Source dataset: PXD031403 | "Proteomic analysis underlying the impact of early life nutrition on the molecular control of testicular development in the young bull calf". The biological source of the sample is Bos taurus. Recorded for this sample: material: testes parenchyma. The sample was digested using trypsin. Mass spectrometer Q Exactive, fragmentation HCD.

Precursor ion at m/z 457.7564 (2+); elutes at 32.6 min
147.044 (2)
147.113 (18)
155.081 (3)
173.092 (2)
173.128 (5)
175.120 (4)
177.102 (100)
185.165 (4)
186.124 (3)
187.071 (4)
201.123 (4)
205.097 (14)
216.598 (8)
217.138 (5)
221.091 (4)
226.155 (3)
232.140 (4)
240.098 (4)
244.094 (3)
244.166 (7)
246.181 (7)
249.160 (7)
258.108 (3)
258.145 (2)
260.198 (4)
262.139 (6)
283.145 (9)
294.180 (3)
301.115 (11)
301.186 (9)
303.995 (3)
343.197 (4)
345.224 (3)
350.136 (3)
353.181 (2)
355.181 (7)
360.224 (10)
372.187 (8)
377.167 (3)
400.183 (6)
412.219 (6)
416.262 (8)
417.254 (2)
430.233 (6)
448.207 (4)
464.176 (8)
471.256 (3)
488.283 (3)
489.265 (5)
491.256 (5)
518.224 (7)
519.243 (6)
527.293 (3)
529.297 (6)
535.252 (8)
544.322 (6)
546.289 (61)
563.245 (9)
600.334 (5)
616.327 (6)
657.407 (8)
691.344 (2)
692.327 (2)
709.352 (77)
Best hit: EQLQALGR (0.90)
Modifications: none
Calculated mass: 913.4981 Da
Matched intensity: 9%
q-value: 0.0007
Source protein: Laminin subunit gamma 3 (LAMC3, F1N0T1)
Precursor neutral mass: 913.498 Da
Residues whose order the peaks leave open: E1-Q2
Fragment ions: {"175.120": "y1", "232.140": "y2", "240.098": "b2-H2O", "258.108": "b2", "343.197": "a3", "345.224": "y3", "353.181": "b3-H2O", "416.262": "y4", "527.293": "y5-NH3", "544.322": "y5", "657.407": "y6"}